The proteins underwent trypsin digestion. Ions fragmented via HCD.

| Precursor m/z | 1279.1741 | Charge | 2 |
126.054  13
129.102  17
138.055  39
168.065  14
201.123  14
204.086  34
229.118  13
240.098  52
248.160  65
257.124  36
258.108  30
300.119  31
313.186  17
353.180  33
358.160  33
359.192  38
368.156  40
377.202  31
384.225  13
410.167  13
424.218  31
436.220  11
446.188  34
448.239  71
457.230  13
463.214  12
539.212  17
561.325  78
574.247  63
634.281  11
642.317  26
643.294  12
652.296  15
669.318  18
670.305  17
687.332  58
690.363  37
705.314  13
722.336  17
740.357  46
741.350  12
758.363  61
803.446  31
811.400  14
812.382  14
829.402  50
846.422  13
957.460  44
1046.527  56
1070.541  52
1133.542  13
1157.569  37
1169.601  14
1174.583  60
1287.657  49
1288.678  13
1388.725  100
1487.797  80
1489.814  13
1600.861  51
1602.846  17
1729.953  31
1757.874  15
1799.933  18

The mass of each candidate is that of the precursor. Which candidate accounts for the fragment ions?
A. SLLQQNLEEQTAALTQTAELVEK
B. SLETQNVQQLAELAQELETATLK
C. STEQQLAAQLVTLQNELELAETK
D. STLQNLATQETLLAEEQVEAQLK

C; STEQQLAAQLVTLQNELELAETK.

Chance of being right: 0.99
Fragment assignments:
- 129.102: y1-H2O
- 201.123: int VT
- 240.098: int EQ-H2O
- 248.160: y2
- 257.124: int QQ
- 258.108: int EQ
- 300.119: b3-H2O
- 313.186: int QLA
- 359.192: y3-H2O
- 377.202: y3
- 384.225: int QLAA
- 446.188: b4
- 448.239: y4
- 561.325: y5
- 574.247: b5
- 669.318: b6-H2O
- 670.305: b6-NH3
- 687.332: b6
- 690.363: y6
- 740.357: b7-H2O
- 741.350: b7-NH3
- 758.363: b7
- 803.446: y7
- 811.400: b8-H2O
- 812.382: b8-NH3
- 829.402: b8
- 957.460: b9
- 1046.527: y9
- 1070.541: b10
- 1157.569: y10-NH3
- 1169.601: b11
- 1174.583: y10
- 1287.657: y11
- 1388.725: y12
- 1487.797: y13
- 1600.861: y14